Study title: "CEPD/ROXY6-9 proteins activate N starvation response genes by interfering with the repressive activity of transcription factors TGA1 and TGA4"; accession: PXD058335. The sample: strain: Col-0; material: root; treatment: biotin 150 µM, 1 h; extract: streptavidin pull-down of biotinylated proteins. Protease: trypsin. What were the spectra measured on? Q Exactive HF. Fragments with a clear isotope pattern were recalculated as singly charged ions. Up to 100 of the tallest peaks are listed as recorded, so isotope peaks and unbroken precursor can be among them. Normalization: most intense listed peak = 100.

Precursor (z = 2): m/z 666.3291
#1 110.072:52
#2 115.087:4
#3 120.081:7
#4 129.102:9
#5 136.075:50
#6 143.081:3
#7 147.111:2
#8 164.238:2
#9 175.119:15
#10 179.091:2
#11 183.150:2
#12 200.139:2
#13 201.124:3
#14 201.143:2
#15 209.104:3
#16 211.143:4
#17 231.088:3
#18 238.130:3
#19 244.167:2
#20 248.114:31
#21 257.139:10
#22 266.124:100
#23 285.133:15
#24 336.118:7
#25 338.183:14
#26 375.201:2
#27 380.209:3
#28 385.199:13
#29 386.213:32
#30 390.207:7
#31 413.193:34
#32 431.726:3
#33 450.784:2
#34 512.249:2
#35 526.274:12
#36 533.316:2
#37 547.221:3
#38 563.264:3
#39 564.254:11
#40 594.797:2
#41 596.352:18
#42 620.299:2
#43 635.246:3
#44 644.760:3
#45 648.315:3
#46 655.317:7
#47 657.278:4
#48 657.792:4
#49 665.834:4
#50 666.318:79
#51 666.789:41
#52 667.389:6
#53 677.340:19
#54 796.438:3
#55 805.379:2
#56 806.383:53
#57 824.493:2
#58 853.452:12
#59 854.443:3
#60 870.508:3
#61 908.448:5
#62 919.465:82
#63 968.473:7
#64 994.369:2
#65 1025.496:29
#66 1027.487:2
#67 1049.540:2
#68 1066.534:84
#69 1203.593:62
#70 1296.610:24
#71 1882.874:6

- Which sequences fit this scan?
  GAHFIELC[+71.0371]SQR
Conf.: 0.90

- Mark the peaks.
  immonium H = 110.072; immonium F = 120.081; y(1) = 175.119; int AH = 209.104; a(3) = 238.130; b(3)-H2O = 248.114; int HF-CO = 257.139; b(3) = 266.124; int HF = 285.133; a(4) = 385.199; y(3) = 390.207; b(4) = 413.193; b(5) = 526.274; y(4) = 564.254; b(6) = 655.317; y(5) = 677.340; y(6) = 806.383; y(7) = 919.465; y(8) = 1066.534; y(9) = 1203.593

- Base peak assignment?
  m/z: 266.124 | Ion: b(3) | Description: the first 3 residues (GAH), charge 1+